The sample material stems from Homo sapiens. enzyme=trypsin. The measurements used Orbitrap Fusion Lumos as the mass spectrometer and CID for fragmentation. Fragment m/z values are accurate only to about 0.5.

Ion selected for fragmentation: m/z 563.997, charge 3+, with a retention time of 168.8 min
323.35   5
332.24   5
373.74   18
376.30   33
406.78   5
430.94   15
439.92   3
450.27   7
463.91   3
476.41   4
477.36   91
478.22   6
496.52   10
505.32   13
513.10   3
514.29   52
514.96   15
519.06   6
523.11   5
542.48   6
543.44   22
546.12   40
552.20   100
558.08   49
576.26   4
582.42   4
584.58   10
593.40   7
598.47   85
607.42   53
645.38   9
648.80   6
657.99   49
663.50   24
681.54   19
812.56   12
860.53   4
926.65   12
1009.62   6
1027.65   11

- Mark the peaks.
  376.30: y(1) | 406.78: b(6)^2+ | 430.94: y(5)-H2O^2+ | 439.92: y(5)^2+ | 463.91: b(7)^2+ | 477.36: y(2) | 478.22: y(2) M+1 | 496.52: y(6)-H2O^2+ | 505.32: y(6)^2+ or b(8)-H2O^2+ | 514.29: b(8)^2+ | 558.08: parent-H2O^3+ | 582.42: b(4) | 598.47: b(9)-H2O^2+ | 607.42: b(9)^2+ | 645.38: y(3)-H2O | 657.99: b(10)^2+ | 663.50: y(3) | 681.54: b(5) | 812.56: b(6) | 860.53: y(5)-H2O | 926.65: b(7) | 1009.62: y(6) | 1027.65: b(8)

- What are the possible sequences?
  * (tmt)-PIAAVMNTWTK(tmt), probability 99%